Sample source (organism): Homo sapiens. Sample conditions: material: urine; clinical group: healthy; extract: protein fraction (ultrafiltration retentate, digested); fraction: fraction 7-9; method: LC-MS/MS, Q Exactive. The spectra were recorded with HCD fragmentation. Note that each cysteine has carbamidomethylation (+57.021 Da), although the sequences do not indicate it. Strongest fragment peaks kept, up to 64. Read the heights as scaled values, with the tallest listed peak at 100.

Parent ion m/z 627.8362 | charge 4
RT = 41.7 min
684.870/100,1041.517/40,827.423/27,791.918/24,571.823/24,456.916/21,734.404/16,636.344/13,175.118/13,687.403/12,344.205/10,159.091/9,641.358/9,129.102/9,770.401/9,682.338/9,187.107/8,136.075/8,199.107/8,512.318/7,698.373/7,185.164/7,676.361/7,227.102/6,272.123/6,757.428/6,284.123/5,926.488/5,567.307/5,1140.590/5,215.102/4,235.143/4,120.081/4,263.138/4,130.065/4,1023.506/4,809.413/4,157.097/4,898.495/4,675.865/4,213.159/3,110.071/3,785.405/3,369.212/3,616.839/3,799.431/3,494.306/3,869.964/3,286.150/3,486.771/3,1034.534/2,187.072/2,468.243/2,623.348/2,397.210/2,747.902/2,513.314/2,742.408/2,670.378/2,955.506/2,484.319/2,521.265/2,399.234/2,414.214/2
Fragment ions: y1 = 175.118; y5 = 687.403; y5++ = 344.205; y8++ = 486.771; y10++ = 571.823; y11++ = 636.344; y12++ = 684.870; y12+++ = 456.916; y13++ = 734.404; y14++ = 791.918; y16++ = 869.964; b2 = 286.150; b3 = 399.234; b4 = 512.318; b5 = 641.358; b6 = 770.401; b7 = 827.423; b7++ = 414.214; b8 = 926.488; b9 = 1041.517; b9++ = 521.265; b10 = 1140.590; y5-NH3 = 670.378; y6-NH3 = 785.405; y8-NH3 = 955.506; y12-H2O++ = 675.865; y12-NH3++ = 676.361; b4-H2O = 494.306; b5-H2O = 623.348; b7-H2O = 809.413; b9-H2O = 1023.506; a4 = 484.319; a6 = 742.408; a7 = 799.431; a8 = 898.495; internal-GV-CO = 129.102; internal-GV = 157.097; internal-EG = 187.072; internal-VD-CO = 187.107; internal-PE-CO = 199.107; internal-VD = 215.102; internal-PE = 227.102; internal-GVD = 272.123; internal-PEG = 284.123; internal-PEGL = 397.210; internal-PEGLA = 468.243; imm(W) = 159.091
Hits: {"ERLIEEGVDVPEGLAVDWIGRR": "99%"}
Mods: none; Molecular formula: C110H178N32O35; Explained intensity: 86%; Bonds covered: 14 of 21; Protein match: Pro-epidermal growth factor (EGF, P01133); Taxon: Homo sapiens; Observed mass: 2507.316 Da